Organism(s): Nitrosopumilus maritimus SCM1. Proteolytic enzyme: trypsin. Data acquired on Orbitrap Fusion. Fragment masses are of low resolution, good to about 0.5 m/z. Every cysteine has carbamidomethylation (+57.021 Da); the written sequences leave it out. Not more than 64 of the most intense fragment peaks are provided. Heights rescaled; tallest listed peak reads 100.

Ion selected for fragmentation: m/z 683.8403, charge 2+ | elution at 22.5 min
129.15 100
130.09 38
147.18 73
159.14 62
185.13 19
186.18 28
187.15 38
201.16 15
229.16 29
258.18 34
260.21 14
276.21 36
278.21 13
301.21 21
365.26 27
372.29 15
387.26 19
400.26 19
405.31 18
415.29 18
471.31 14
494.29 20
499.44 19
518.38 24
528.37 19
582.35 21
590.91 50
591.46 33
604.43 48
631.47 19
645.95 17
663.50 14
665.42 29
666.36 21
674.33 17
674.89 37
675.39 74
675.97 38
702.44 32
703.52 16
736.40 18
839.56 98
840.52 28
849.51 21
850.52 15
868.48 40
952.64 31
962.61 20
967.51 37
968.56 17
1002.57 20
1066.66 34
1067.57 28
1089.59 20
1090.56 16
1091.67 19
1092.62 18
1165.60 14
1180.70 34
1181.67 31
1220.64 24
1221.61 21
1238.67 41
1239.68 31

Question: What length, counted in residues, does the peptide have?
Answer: A total of 12 residues.

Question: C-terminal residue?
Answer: It is lysine (K).

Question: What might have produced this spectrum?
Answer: KGDVVCTLESMK (firm, 99%)

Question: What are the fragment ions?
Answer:
* 129.15 = y1-H2O
* 147.18 = y1
* 1238.67 = y11
* 868.48 = y7
* 674.89 = precursor-H2O^2
* 967.51 = y8
* 1066.66 = y9
* 591.46 = y10^2
* 1181.67 = y10
* 1239.68 = y11 iso1
* 186.18 = b2
* 1067.57 = y9 iso1
* 365.26 = y3
* 1220.64 = b11
* 301.21 = b3
* 1002.57 = b9
* 1089.59 = b10
* 494.29 = y4
* 400.26 = b4
* 499.44 = b5
* 968.56 = y8 iso1
* 1090.56 = b10 iso1
* 372.29 = a4
* 471.31 = a5
* 260.21 = y2-H2O
* 278.21 = y2

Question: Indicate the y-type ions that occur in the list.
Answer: y1, y2, y3, y4, y7, y8, y9, y10 and y11.

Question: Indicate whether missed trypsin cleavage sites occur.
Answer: 1 missed, following K1.

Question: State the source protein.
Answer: Biotin/lipoyl attachment domain-containing protein (Nmar_0274, A9A342), residues 125 to 136.

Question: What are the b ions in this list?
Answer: b2, b3, b4, b5, b9, b10 and b11.